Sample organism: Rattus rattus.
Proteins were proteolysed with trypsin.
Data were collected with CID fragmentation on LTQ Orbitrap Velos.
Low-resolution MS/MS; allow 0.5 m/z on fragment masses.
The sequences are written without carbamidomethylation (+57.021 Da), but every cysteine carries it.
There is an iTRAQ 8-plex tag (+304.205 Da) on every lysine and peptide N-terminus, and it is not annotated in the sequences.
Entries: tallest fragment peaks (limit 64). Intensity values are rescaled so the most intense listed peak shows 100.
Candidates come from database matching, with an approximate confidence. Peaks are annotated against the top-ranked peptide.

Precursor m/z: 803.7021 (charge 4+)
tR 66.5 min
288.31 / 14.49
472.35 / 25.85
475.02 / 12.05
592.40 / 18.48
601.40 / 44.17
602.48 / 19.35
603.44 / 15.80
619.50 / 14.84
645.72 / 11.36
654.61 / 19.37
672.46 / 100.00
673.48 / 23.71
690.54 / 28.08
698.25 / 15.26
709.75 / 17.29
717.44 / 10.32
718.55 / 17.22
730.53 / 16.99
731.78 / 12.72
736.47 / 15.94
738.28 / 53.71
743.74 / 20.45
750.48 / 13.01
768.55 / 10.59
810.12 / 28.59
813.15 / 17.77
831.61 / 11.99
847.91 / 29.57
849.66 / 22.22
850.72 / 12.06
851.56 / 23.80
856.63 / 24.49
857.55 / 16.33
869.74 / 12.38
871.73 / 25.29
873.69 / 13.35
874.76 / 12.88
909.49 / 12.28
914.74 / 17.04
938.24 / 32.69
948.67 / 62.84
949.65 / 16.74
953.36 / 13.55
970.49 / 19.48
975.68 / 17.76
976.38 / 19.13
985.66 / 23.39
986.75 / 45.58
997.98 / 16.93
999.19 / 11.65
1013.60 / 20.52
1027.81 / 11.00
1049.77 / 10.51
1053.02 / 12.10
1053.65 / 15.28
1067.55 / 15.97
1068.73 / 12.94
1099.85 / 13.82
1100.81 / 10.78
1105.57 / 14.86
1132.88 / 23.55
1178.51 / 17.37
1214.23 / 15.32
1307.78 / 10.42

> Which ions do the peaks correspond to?
- 288.31: y2
- 472.35: y4
- 592.40: b3
- 601.40: y5
- 602.48: y5 iso1
- 672.46: y6
- 673.48: y6 iso1
- 736.47: b5
- 738.28: y11²⁺
- 768.55: y7-NH3
- 813.15: b13²⁺
- 856.63: y8
- 857.55: y8 iso1
- 869.74: b14²⁺
- 948.67: b7
- 949.65: b7 iso1
- 953.36: y15²⁺
- 985.66: y9
- 1049.77: b8
- 1132.88: y18²⁺
- 1214.23: b18²⁺
- 1307.78: b10

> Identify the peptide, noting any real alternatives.
SSIGSLVTEESTELGKEAIAEALLR (confidence 0.99)

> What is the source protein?
A-kinase anchor protein SPHKAP (Sphkap, P0C6C0, Rattus norvegicus), residues 593 to 617.

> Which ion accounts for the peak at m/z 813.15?
The peak at m/z 813.15 is b13²⁺: the first 13 residues (SSIGSLVTEESTE), charge 2+.

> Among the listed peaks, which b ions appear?
b3, b5, b7, b8, b10, b13, b14 and b18.